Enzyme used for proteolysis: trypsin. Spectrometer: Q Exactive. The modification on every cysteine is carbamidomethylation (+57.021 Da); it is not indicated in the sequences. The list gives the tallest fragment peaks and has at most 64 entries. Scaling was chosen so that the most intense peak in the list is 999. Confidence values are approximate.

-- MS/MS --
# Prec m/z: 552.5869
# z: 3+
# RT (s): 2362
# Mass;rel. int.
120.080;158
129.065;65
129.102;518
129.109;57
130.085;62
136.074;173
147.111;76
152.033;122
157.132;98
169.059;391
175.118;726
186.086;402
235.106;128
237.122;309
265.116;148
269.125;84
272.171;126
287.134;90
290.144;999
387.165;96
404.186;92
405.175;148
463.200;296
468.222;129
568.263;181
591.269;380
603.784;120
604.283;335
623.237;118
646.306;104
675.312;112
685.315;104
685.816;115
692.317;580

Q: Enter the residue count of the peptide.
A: It has 15 residues.

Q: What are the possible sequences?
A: GQTYAAEDKTSVDDR (very strong)

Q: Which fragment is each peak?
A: 175.118 is y1, 290.144 is y2, 405.175 is y3, 591.269 is y5, 692.317 is y6, 468.222 is y8(2+), 568.263 is y10(2+), 603.784 is y11(2+), 685.315 is y12(2+), 186.086 is b2, 287.134 is b3, 387.165 is y3-H2O, 169.059 is b2-NH3, 269.125 is b3-H2O, 235.106 is int(YA), 237.122 is int(TY-CO), 265.116 is int(TY), 136.074 is Y immonium, 685.816 is y12(2+) isotope

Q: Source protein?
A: Popeye domain-containing protein 1 (POPDC1, Q8NE79, Homo sapiens), residues 158 to 172.

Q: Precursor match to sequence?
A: Error in ppm: -2.8 (calculated m/z 552.5884).

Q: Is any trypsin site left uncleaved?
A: 1 (after K9).